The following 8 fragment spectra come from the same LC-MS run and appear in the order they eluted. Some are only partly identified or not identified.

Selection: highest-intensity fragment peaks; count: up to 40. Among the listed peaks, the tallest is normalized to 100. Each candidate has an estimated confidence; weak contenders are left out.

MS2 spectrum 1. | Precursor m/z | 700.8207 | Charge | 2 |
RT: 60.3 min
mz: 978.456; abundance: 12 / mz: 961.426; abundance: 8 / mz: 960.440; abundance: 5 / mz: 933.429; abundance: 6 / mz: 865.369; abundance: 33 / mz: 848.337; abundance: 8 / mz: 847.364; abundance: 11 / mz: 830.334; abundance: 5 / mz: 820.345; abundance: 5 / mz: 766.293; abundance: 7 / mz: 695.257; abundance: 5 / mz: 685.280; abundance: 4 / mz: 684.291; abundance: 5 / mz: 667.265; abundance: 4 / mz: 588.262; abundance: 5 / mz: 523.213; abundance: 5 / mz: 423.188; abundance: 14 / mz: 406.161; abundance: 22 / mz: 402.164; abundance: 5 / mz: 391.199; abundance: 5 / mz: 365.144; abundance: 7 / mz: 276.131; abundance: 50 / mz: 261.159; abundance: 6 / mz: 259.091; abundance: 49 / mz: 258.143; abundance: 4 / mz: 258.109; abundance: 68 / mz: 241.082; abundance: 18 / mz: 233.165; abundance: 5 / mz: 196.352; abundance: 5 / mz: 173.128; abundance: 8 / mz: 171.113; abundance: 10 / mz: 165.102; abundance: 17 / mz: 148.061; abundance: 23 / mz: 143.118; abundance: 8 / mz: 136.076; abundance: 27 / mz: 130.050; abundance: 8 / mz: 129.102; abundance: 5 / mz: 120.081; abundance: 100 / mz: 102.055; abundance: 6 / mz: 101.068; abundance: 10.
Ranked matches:
* VAGDSASNYLFQE	0.90
Modified residues: none
Error: +0.9 ppm
Residues whose order the peaks leave open: V1-A2, G3-S7, N8-Y9, F11-Q12
Interpreted peaks:
mz,ion
148.061,y1
423.188,y3
171.113,b2
588.262,b7
865.369,b9
978.456,b10
130.050,y1-H2O
258.109,y2-H2O
259.091,y2-NH3
406.161,y3-NH3
684.291,b8-H2O
685.280,b8-NH3
847.364,b9-H2O
848.337,b9-NH3
960.440,b10-H2O
961.426,b10-NH3
143.118,a2
233.165,internal LF-CO
261.159,internal LF
365.144,internal SNY
391.199,internal NYL
102.055,imm. E
120.081,imm. F
136.076,imm. Y

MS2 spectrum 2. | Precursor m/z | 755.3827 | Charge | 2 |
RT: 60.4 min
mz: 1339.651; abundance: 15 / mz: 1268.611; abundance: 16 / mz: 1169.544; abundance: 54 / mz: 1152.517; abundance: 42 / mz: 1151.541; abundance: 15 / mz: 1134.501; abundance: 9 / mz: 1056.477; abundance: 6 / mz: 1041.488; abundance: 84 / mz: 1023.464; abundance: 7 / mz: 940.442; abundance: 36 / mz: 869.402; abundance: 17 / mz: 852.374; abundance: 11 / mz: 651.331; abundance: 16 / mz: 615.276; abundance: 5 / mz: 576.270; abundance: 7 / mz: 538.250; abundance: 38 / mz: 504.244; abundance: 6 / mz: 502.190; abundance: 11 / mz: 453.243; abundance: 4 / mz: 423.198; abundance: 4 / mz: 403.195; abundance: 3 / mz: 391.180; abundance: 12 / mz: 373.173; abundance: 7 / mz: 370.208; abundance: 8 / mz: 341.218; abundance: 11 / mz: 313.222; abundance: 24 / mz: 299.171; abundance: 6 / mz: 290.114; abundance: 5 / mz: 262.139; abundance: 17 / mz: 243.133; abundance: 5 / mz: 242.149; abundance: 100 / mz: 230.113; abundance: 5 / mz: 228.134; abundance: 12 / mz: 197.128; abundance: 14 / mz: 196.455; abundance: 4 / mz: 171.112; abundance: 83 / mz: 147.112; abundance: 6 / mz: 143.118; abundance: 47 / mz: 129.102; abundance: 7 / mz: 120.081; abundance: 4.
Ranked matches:
* VAAVQTAW[+31.9898]IFEDK	0.90
Modified residues: dioxidation on W8
Error: -0.2 ppm
Residues whose order the peaks leave open: V1-A2
Interpreted peaks:
mz,ion
147.112,y1
262.139,y2
391.180,y3
538.250,y4
651.331,y5
869.402,y6
940.442,y7
1041.488,y8
1169.544,y9
1268.611,y10
1339.651,y11
171.112,b2
242.149,b3
341.218,b4
129.102,y1-H2O
373.173,y3-H2O
852.374,y6-NH3
1151.541,y9-H2O
1152.517,y9-NH3
576.270,y9-H2O(2+)
143.118,a2
313.222,a4
228.134,internal VQ
230.113,internal QT
290.114,internal AW[+31.9898]
299.171,internal AVQ
370.208,internal AAVQ
403.195,internal AW[+31.9898]I
504.244,internal TAW[+31.9898]I
120.081,imm. F

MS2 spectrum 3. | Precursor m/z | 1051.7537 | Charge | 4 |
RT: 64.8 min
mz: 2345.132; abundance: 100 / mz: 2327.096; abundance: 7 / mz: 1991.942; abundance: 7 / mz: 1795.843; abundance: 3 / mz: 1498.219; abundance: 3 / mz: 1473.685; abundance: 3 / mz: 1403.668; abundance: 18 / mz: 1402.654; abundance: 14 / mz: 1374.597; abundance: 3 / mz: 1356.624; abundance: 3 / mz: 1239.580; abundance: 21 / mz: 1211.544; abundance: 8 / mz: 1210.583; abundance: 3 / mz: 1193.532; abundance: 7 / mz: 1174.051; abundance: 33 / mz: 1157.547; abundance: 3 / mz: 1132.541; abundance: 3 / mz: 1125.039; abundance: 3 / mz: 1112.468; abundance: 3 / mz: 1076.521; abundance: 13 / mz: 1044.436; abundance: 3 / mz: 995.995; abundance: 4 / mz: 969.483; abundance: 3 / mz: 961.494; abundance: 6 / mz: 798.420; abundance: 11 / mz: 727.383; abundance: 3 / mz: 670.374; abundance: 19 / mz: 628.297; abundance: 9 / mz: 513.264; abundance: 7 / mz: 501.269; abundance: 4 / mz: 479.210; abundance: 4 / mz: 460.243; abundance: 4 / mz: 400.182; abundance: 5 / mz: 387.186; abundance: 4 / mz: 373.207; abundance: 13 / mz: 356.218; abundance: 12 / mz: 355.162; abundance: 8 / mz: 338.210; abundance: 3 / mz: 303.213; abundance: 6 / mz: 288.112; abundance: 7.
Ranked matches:
* IDANVDGPN[+0.9840]NTVYVTDAVPGEAPVGSKENFYGNAFYNKR	0.45
* IDANVDGPNN[+0.9840]TVYVTDAVPGEAPVGSKENFYGNAFYNKR	0.40
The site of the modification is ambiguous.
Interpreted peaks under the best match:
mz,ion
303.213,y2
727.383,y5
798.420,y6
969.483,y8
1132.541,y9
995.995,y17(2+)
2345.132,y21
513.264,b5
628.297,b6
1112.468,b11
1211.544,b12
1374.597,b13
1473.685,b14
2327.096,y21-H2O
1193.532,b12-H2O
1356.624,b13-H2O
355.162,internal PGEA
387.186,internal VTDA
400.182,internal DANV
479.210,internal YVTD

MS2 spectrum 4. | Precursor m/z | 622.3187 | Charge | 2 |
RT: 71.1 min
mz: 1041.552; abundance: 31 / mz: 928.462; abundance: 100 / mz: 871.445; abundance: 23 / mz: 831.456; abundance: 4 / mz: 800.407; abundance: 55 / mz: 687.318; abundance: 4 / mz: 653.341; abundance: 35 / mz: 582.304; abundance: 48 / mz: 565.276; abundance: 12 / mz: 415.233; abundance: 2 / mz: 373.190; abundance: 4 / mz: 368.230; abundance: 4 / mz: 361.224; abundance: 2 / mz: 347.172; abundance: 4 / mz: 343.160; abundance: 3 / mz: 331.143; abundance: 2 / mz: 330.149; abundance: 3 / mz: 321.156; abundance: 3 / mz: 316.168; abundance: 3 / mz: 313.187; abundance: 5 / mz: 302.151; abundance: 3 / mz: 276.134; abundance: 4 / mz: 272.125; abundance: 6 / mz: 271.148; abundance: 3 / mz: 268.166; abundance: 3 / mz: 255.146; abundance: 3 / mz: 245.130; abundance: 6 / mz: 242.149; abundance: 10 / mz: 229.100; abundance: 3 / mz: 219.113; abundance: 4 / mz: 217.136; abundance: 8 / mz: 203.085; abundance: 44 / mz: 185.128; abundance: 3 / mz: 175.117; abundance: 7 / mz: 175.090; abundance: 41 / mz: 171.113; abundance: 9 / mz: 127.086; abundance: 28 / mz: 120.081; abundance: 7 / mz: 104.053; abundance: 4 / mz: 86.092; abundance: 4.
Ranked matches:
* AMLGAFAPFYR	0.99
Modified residues: none
Error: +0.7 ppm
Residues whose order the peaks leave open: A1-M2, P8-Y10
Interpreted peaks:
mz,ion
175.117,y1
582.304,y4
653.341,y5
800.407,y6
871.445,y7
928.462,y8
1041.552,y9
203.085,b2
316.168,b3
373.190,b4
321.156,y2-NH3
565.276,y4-NH3
175.090,a2
171.113,internal LG
217.136,internal ML-CO
219.113,internal AF
242.149,internal LGA
245.130,internal ML
276.134,internal GAF
302.151,internal MLG
347.172,internal GAFA
104.053,imm. M
120.081,imm. F

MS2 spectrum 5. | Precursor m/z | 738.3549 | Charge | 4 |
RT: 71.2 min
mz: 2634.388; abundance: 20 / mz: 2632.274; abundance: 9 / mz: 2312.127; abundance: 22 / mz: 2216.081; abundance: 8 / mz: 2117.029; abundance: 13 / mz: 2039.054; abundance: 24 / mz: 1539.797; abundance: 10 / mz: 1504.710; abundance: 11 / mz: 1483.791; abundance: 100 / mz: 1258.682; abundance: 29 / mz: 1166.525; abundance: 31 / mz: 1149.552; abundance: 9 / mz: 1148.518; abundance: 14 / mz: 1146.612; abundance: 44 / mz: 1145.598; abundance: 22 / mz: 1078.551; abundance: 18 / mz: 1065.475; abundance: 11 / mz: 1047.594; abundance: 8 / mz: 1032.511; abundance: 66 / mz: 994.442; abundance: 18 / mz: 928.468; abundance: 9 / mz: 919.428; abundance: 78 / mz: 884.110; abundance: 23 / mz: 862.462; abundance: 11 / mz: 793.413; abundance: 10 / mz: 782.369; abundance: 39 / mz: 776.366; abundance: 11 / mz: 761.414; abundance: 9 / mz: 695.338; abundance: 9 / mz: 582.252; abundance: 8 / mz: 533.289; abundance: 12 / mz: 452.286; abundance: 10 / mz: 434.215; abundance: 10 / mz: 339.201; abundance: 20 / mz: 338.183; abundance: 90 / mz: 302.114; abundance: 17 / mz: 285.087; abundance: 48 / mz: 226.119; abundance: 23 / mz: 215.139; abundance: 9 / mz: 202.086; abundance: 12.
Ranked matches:
* WDPAQHVNEW[+31.9898]ATPQLIIHSELDYR	0.35
Interpreted peaks:
mz,ion
338.183,y2
695.338,y5
782.369,y6
919.428,y7
1032.511,y8
1145.598,y9
1258.682,y10
1483.791,y12
2117.029,y17
302.114,b2
928.468,y15-H2O(2+)
2632.274,y22-NH3
226.119,internal PQ
339.201,internal PQL
434.215,internal PAQH
452.286,internal PQLI

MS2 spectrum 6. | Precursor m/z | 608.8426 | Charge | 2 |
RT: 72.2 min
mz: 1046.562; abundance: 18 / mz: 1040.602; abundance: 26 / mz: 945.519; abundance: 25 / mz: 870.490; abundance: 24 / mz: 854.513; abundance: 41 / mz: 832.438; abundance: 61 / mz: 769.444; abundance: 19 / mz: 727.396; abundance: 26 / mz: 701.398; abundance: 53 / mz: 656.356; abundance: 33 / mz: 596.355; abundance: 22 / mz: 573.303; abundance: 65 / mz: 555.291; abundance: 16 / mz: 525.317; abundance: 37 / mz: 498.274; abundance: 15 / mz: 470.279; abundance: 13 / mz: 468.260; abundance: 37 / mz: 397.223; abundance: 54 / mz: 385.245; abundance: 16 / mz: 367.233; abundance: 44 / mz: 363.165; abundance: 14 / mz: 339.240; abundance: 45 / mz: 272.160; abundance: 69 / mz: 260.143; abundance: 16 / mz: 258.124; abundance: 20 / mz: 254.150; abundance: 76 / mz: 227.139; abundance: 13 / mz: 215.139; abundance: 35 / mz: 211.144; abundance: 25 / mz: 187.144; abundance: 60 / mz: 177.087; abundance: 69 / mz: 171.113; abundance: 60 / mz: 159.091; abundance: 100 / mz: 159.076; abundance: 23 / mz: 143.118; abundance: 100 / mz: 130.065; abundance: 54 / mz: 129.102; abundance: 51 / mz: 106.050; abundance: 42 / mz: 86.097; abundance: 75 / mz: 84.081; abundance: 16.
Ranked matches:
* GLTLMKPLWAS	0.99
Modified residues: none
Error: +1.7 ppm
Residues whose order the peaks leave open: G1-L2, P7-L8
Interpreted peaks:
mz,ion
106.050,y1
177.087,y2
363.165,y3
573.303,y5
701.398,y6
832.438,y7
945.519,y8
1046.562,y9
171.113,b2
272.160,b3
385.245,b4
854.513,b8
1040.602,b9
159.076,y2-H2O
555.291,y5-H2O
254.150,b3-H2O
367.233,b4-H2O
498.274,b5-H2O
143.118,a2
187.144,internal LT-CO
211.144,internal PL
215.139,internal LT
258.124,internal WA
260.143,internal MK
339.240,internal KPL
397.223,internal PLW
468.260,internal PLWA
470.279,internal LMKP
525.317,internal KPLW
84.081,imm. K-NH3
86.097,imm. L/I
159.091,imm. W

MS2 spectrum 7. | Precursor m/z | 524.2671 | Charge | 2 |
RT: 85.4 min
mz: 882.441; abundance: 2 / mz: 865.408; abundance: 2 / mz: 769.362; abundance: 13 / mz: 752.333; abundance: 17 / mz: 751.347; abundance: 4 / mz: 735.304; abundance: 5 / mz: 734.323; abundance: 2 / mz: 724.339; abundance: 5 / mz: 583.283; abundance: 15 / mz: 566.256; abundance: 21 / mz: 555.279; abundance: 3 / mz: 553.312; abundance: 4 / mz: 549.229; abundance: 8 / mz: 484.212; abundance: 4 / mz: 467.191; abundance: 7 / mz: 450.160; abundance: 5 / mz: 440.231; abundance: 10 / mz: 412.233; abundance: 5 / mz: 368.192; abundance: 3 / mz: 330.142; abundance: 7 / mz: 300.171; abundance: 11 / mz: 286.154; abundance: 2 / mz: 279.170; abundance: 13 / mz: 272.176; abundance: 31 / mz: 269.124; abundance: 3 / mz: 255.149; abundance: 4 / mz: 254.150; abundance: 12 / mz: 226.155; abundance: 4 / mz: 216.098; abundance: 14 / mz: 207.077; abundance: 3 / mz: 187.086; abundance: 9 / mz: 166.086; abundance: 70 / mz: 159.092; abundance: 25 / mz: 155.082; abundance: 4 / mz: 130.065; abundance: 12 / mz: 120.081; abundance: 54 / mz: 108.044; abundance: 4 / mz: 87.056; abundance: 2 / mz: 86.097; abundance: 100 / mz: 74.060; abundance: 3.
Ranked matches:
* TNNPGVWIF	0.99
Modified residues: none
Error: +1.1 ppm
Residues whose order the peaks leave open: T1-N2, P4-G5
Interpreted peaks:
mz,ion
166.086,y1
279.170,y2
216.098,b2
330.142,b3
484.212,b5
583.283,b6
769.362,b7
882.441,b8
467.191,b5-NH3
566.256,b6-NH3
751.347,b7-H2O
752.333,b7-NH3
74.060,a1
155.082,internal PG
254.150,internal PGV
269.124,internal NPG
272.176,internal WI-CO
286.154,internal VW
300.171,internal WI
368.192,internal NPGV
440.231,internal PGVW
553.312,internal PGVWI
86.097,imm. L/I
87.056,imm. N
120.081,imm. F
159.092,imm. W

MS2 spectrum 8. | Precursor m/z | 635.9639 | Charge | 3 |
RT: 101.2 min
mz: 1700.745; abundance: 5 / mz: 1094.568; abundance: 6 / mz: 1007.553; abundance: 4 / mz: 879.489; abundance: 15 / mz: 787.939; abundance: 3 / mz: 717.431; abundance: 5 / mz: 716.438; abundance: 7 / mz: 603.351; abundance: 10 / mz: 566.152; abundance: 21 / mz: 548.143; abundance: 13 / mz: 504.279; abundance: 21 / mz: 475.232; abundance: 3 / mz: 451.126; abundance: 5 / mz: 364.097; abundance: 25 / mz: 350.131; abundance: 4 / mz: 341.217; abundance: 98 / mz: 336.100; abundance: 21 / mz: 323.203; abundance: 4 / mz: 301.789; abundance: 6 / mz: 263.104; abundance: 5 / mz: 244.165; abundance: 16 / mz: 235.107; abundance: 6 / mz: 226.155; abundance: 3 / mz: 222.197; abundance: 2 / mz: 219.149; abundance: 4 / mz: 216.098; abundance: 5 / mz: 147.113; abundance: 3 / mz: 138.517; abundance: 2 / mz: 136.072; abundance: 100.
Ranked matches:
* C[+39.9949]GYSDFVSQYLVYPPK	0.70
Interpreted peaks:
mz,ion
147.113,y1
244.165,y2
341.217,y3
504.279,y4
603.351,y5
716.438,y6
879.489,y7
1007.553,y8
1094.568,y9
364.097,b3
451.126,b4
566.152,b5
226.155,y2-H2O
548.143,b5-H2O
336.100,a3
216.098,internal SQ
235.107,internal DF-CO
263.104,internal DF
350.131,internal SDF

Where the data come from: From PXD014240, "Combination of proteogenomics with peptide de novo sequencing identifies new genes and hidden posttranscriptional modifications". This one is from Sordaria macrospora. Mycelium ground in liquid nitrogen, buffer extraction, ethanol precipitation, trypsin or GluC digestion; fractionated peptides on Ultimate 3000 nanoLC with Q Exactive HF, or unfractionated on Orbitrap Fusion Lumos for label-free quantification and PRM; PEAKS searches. Conditions of this sample: strain: R19027 (wild type); genotype: wild type; genome: PRJNA391581; material: mycelium; time: 7 days; medium: BMM liquid medium; method: trypsin digestion, pH 8. Digestion enzyme: trypsin.